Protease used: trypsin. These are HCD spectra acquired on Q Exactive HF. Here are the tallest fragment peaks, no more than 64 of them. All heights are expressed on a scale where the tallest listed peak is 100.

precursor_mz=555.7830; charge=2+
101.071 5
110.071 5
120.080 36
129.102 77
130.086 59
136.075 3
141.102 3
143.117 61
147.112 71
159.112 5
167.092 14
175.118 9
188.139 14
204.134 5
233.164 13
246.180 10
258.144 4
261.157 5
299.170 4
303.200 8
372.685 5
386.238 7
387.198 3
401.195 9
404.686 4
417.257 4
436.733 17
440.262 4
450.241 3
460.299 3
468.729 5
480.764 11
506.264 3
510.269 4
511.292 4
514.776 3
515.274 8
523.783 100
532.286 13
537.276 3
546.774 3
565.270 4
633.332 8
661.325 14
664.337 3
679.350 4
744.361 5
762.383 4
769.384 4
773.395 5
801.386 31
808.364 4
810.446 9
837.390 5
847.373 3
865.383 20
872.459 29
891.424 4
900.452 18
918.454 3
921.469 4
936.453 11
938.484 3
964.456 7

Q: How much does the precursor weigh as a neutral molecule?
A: First m/z − 1.00728, then × 2: 1109.551 Da.

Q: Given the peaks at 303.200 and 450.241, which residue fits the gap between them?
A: For a gap of 147.041, the match is methionine (M) with oxidation, with residue mass 147.035.

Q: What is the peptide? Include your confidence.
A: FLRDEM(ox)GVK
ID confidence: 99%

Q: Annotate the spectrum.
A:
147.112 y1
246.180 y2
303.200 y3
450.241 y4
261.157 b2
417.257 b3
532.286 b4
661.325 b5
808.364 b6
404.686 b6^2+
865.383 b7
964.456 b8
129.102 y1-18
130.086 y1-17
386.238 y4-64
744.361 b6-64
801.386 b7-64
847.373 b7-18
900.452 b8-64
233.164 a2
633.332 a5
837.390 a7
936.453 a8
523.783 p-64^2+
546.774 p-18^2+
120.080 immonium F

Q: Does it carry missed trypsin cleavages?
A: Total missed: 1 (after R3).

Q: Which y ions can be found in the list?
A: y1, y2, y3 and y4.

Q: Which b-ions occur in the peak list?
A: b2, b3, b4, b5, b6, b7 and b8.